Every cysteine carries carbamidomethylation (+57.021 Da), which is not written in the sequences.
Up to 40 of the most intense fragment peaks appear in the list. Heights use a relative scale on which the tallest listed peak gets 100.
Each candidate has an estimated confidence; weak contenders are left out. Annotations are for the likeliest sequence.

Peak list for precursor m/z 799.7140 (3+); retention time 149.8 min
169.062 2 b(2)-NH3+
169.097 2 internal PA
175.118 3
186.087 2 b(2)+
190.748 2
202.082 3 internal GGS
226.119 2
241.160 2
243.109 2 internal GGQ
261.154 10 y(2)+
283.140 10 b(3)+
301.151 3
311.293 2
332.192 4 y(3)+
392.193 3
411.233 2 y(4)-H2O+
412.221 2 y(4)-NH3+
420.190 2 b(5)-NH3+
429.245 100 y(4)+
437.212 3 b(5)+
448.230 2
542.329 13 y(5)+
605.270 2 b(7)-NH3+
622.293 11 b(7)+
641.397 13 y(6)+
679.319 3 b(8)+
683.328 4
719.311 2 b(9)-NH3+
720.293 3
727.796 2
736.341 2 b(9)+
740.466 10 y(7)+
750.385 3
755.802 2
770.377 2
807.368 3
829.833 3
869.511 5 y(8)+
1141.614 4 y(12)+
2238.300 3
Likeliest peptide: QGPPGGQGGMM[Oxidation]GGQGGSAEVVIPANK
Certainty: 55%
Not ruled out: QGPPGGQGGM[Oxidation]MGGQGGSAEVVIPANK 40%
Positional isomers that this scan does not fully resolve.
Source protein: K Homology domain-containing protein (TRIADDRAFT_53440, B3RP85)
Location: 365-390

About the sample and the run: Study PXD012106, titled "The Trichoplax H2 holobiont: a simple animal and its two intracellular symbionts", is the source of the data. The sample derives from Trichoplax sp. H2. Sample details: material: whole animals. Protein cleavage by trypsin. Spectra were acquired by HCD fragmentation; the instrument was Q Exactive.